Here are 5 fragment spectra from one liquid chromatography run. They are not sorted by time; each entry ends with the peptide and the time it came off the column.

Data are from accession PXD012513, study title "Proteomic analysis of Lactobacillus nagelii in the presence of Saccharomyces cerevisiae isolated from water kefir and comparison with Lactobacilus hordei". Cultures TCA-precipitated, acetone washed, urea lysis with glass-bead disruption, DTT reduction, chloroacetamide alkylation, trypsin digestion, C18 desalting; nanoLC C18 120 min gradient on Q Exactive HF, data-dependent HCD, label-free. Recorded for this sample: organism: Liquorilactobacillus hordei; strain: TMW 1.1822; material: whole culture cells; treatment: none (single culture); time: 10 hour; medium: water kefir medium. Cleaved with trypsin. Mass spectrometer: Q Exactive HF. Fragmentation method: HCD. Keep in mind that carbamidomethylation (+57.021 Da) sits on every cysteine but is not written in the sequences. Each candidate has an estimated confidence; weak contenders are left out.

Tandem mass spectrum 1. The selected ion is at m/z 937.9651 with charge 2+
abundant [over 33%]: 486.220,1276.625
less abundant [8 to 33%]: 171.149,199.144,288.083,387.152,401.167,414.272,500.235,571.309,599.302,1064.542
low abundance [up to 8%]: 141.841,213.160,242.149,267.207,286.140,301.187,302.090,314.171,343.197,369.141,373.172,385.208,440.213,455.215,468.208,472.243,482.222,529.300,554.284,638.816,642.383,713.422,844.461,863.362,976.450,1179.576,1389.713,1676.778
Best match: VVDGDIPDGYMALDIGPK - 0.99
Ions assigned: 1276.625 -> y12, 486.220 -> b5, 199.144 -> b2, 401.167 -> DGDI internal, 288.083 -> DGD internal, 171.149 -> a2, 387.152 -> VDGD internal, 571.309 -> a6, 414.272 -> y4, 599.302 -> b6, 1064.542 -> y10, 301.187 -> y3, 638.816 -> y12++, 529.300 -> y5, 314.171 -> b3, 713.422 -> y7, 468.208 -> b5-H2O, 844.461 -> y8, 1179.576 -> y11, 1389.713 -> y13, 286.140 -> GDI internal, 642.383 -> y6, 1676.778 -> y16
RT (min): 95.2

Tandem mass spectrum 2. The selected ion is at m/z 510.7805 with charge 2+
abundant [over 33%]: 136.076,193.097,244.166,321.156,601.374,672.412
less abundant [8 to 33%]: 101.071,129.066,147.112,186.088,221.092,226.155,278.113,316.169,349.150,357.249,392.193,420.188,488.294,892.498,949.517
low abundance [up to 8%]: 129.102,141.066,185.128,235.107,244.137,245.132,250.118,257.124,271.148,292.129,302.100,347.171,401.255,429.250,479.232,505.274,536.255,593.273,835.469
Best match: AGGYAIMLPK - 0.99
Ions assigned: 244.166 -> y2, 136.076 -> imm Y, 672.412 -> y6, 321.156 -> a4, 601.374 -> y5, 193.097 -> GY-CO internal, 129.066 -> b2, 357.249 -> y3, 488.294 -> y4, 316.169 -> AIM internal, 186.088 -> b3, 892.498 -> y8, 949.517 -> y9, 226.155 -> y2-H2O, 349.150 -> b4, 147.112 -> y1, 420.188 -> b5, 101.071 -> a2, 392.193 -> a5, 221.092 -> GY internal, 278.113 -> GGY internal, 835.469 -> y7, 292.129 -> GYA internal, 129.102 -> y1-H2O, 185.128 -> AI internal, 245.132 -> IM internal, 235.107 -> YA internal, 429.250 -> AIML internal, 479.232 -> YAIM internal
RT (min): 74.9

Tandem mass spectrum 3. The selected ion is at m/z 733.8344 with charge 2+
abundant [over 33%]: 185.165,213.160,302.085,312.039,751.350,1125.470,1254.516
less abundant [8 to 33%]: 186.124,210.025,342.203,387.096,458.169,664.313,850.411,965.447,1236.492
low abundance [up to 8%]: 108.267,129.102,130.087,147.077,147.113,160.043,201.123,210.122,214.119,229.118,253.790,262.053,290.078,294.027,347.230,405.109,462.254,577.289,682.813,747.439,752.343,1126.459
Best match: LVECDVSSDDSIK - 0.99
Ions assigned: 185.165 -> a2, 751.350 -> y7, 1254.516 -> y11, 213.160 -> b2, 1125.470 -> y10, 965.447 -> y9, 387.096 -> ECD-H2O internal, 850.411 -> y8, 342.203 -> b3, 664.313 -> y6, 1236.492 -> y11-H2O, 147.113 -> y1, 462.254 -> y4, 229.118 -> VE internal, 405.109 -> ECD internal, 347.230 -> y3, 130.087 -> y1-NH3, 577.289 -> y5, 290.078 -> EC internal, 201.123 -> SI internal, 129.102 -> y1-H2O
RT (min): 48.8

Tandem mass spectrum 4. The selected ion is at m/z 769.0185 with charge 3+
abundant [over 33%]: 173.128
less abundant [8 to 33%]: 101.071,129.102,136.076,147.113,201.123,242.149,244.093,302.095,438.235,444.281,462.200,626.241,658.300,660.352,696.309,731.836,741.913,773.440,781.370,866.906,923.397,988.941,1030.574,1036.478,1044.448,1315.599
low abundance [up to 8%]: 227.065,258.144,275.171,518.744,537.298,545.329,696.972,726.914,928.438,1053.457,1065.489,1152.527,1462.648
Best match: SLQDEGNVFYSHFEDVYQK - 0.99
Ions assigned: 173.128 -> a2, 201.123 -> b2, 101.071 -> imm Q, 988.941 -> y16++, 866.906 -> y14++, 731.836 -> y11++, 302.095 -> DEG internal, 244.093 -> QD internal, 147.113 -> y1, 1044.448 -> y17-NH3++, 136.076 -> imm Y, 781.370 -> y6, 1315.599 -> y10, 242.149 -> LQ internal, 129.102 -> y1-H2O, 438.235 -> y3, 658.300 -> y10++, 537.298 -> y4, 1462.648 -> y11, 1152.527 -> y9, 928.438 -> y7, 275.171 -> y2, 1065.489 -> y8, 258.144 -> y2-NH3
RT (min): 91.5

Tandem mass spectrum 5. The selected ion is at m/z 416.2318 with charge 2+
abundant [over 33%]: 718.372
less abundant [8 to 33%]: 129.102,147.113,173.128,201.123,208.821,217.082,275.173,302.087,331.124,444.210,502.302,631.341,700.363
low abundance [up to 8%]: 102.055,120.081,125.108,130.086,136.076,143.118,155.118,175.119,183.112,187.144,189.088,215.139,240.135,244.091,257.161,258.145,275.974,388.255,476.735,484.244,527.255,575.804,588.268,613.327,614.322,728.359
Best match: LSENLQK - 0.99
Ions assigned: 718.372 -> y6, 631.341 -> y5, 173.128 -> a2, 129.102 -> y1-H2O, 201.123 -> b2, 147.113 -> y1, 502.302 -> y4, 275.173 -> y2, 444.210 -> b4, 331.124 -> SEN internal, 700.363 -> y6-H2O, 217.082 -> SE internal, 130.086 -> y1-NH3, 258.145 -> y2-NH3, 388.255 -> y3, 102.055 -> imm E, 613.327 -> y5-H2O, 257.161 -> y2-H2O, 183.112 -> b2-H2O, 189.088 -> SE-CO internal, 244.091 -> EN internal
RT (min): 29.5